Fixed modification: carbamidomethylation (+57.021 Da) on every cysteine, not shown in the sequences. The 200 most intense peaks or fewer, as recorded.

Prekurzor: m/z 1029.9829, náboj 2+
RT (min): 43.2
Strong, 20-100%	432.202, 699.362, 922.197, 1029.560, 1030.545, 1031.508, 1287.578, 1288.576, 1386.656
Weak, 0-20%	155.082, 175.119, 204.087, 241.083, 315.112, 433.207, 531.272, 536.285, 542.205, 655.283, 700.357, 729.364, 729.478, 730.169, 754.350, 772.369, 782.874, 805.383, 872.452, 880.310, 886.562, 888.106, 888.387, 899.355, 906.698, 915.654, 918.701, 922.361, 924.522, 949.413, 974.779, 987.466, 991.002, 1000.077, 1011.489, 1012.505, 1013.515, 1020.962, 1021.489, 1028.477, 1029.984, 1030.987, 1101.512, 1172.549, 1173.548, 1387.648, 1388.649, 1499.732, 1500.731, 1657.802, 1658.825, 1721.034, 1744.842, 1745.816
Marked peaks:
m/z 175.119: y1
m/z 432.202: y3
m/z 531.272: y4
m/z 699.362: y6
m/z 987.466: y9
m/z 1101.512: y10
m/z 1172.549: y11
m/z 1287.578: y12
m/z 1386.656: y13
m/z 1499.732: y14
m/z 1657.802: y16
m/z 1744.842: y17
m/z 155.082: b2
m/z 315.112: b3
m/z 772.369: b8
m/z 542.205: b6-18
m/z 655.283: b7-18
m/z 754.350: b8-18
m/z 1020.962: precursor-18(2+)
m/z 433.207: y3 M+1
m/z 1173.548: y11 M+1
m/z 1288.576: y12 M+1
m/z 1387.648: y13 M+1
m/z 1388.649: y13 M+2
m/z 1500.731: y14 M+1
Candidates, best first:
#1 GPCSGTLVDANSNSPAVPCR (strong, 90%)
PTMs: only the fixed ones | Chemical formula: C82H135N27O31S2 | Calculated monoisotopic mass: 2057.9259 Da | Mass error: +12.3 ppm | Matched intensity: 50% | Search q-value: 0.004 | Precursor neutral mass: 2057.951 Da

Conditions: Organisms in this study: Homo sapiens and Mus musculus. Experimental condition: strain: hiPSC-derived induced neurons; material: induced neurons; time: 3 weeks; extract: postsynaptic density fraction. Digestion: trypsin. Peptides were fragmented with HCD and the spectra were recorded on Q Exactive.